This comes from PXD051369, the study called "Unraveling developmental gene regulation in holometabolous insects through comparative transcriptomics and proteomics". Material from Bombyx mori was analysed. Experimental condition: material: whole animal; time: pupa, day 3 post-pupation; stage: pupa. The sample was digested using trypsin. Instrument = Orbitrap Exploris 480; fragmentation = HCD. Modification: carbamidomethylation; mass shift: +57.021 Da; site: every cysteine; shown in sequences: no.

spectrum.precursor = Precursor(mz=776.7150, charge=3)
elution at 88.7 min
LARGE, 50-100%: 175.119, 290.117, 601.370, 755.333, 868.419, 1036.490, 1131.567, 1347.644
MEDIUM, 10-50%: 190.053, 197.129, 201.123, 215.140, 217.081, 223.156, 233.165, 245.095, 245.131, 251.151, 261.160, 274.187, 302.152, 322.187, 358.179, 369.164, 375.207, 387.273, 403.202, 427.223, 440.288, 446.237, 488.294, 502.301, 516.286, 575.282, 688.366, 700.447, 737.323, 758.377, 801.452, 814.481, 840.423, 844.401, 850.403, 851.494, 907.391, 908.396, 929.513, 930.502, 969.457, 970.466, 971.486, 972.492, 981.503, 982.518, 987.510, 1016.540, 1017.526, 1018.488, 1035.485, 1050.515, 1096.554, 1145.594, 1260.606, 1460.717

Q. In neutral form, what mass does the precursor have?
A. Neutral mass: 2327.123 Da; formula: (m/z − 1.00728) × 3.

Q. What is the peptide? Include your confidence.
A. HIEGSSSGILSEDSDNVVDLVR, probability 99%

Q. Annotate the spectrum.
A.
ion	m/z
y1 +R	175.119
y2 +V	274.187
y3 +L	387.273
y4 +D	502.301
y5 +V	601.370
y7 +NV	814.481
y8 +D	929.513
y9 +S	1016.540
y10 +D	1131.567
y11 +E	1260.606
y12 +S	1347.644
y13 +L	1460.717
b2 +HI	251.151
b8	755.333
b9 +I	868.419
b10 +L	981.503
b8-H2O	737.323
b8-H2O++	369.164
b9-H2O	850.403
b11-H2O	1050.515
a2	223.156
a9	840.423
int LS	201.123
int SE	217.081

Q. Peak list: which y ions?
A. y1, y2, y3, y4, y5, y7, y8, y9, y10, y11, y12 and y13.

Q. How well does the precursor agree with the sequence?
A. Theoretical m/z = 776.7153, thus error = -0.4 ppm.